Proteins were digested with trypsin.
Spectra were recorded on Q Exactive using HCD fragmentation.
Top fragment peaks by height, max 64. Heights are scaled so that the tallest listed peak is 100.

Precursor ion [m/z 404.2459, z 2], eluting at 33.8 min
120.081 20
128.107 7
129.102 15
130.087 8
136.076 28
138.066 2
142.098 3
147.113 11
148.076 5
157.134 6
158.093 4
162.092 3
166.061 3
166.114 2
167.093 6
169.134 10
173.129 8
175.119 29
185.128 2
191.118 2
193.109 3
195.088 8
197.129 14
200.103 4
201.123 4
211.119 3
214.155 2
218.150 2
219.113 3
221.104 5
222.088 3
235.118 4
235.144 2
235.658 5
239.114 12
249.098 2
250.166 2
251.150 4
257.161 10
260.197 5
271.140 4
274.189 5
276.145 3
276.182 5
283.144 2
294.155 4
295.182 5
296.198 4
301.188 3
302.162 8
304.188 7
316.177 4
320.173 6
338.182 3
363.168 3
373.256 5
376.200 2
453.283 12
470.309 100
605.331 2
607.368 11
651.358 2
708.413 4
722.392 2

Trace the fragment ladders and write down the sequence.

At charge 2+, a precursor m/z of 404.2459 gives a neutral mass of 806.477 Da.

y ladder as read from the C-terminus, with water plus a proton (19.018) as the base:
y1 175.119: +156.101 = R
y2 274.189: +99.070 = V
y3 373.256: +99.067 = V
y4 470.309: +97.053 = P
y5 607.368: +137.059 = H
y6 708.413: +101.045 = T
From the final y ion to the whole peptide (MH+): 99.07 = V

b series from the N-terminal end, starting value H+ (1.007):
b2 201.123: +200.116 = a gap consistent with L/I + S, or T + V
b3 338.182: +137.059 = H

The sequence assigned to this spectrum is VTHPVVR, and its computed mass is 806.476 Da.

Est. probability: 0.99
Explained peaks: 470.309: y4, 175.119: y1, 197.129: internal-PV, 239.114: internal-TH, 453.283: y4-NH3, 607.368: y5, 169.134: internal-PV-CO, 257.161: y2-NH3, 173.129: a2, 304.188: y5++, 320.173: b3-H2O, 373.256: y3, 235.658: y4++, 274.189: y2, 221.104: internal-TH-H2O, 158.093: y1-NH3, 201.123: b2, 708.413: y6, 235.118: internal-HP, 296.198: internal-PVV, 338.182: b3, 211.119: internal-TH-CO